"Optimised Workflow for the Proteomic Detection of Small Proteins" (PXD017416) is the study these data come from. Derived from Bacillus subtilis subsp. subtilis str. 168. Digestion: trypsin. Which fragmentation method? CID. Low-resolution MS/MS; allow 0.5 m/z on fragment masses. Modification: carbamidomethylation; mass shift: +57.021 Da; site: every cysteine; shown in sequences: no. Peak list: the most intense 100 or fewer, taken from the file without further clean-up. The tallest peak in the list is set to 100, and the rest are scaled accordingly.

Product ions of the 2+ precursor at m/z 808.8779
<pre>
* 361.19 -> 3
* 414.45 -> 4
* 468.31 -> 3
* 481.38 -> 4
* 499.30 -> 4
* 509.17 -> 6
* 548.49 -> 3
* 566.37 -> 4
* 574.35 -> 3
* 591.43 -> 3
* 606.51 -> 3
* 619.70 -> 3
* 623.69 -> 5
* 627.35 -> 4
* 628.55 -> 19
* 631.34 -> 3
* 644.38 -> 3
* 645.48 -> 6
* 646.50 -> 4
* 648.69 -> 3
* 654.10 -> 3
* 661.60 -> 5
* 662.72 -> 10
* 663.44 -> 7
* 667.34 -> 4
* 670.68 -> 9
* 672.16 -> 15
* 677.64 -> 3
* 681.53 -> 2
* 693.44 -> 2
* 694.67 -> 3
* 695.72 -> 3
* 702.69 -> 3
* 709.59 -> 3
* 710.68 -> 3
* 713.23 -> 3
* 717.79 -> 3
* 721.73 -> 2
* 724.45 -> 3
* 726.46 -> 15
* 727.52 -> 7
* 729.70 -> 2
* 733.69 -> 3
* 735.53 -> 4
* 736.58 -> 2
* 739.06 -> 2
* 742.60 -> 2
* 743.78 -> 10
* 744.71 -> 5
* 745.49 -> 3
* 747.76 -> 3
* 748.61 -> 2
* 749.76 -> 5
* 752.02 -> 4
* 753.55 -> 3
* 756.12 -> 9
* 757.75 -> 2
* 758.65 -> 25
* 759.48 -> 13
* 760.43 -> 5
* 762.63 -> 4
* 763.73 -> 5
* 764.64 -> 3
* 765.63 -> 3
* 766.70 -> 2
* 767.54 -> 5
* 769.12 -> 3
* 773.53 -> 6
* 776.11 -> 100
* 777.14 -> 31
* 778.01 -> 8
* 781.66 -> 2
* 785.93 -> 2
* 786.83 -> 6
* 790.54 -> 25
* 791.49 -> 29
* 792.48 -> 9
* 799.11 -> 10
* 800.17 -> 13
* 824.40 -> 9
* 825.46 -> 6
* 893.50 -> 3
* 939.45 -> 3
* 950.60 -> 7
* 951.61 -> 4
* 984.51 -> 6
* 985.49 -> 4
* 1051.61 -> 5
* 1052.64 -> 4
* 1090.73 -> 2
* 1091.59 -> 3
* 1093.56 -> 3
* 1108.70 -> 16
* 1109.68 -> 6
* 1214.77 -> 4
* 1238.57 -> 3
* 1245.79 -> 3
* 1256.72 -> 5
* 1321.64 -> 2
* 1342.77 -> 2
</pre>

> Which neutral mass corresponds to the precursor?
1615.741 Da = 2 × (m/z − 1.00728).

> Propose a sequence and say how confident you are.
1) GGCPHGTGTGGPGYTIK [confident, 99%]

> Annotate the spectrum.
361.19 y3
481.38 a5
509.17 b5
566.37 b6
667.34 b7
672.16 y14++
724.45 b8
735.53 y7
736.58 y7 13C
800.17 precursor-H2O++
893.50 y9
939.45 b11
950.60 y10
951.61 y10 13C
1051.61 y11
1090.73 y12-H2O
1091.59 y12-NH3
1093.56 b13
1108.70 y12
1109.68 y12 13C
1238.57 b14-H2O
1245.79 y13
1256.72 b14
1342.77 y14

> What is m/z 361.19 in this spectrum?
m/z 361.19, ion y3, the last 3 residues (TIK), charge 1+.

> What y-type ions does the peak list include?
y3, y7, y9, y10, y11, y12, y13 and y14.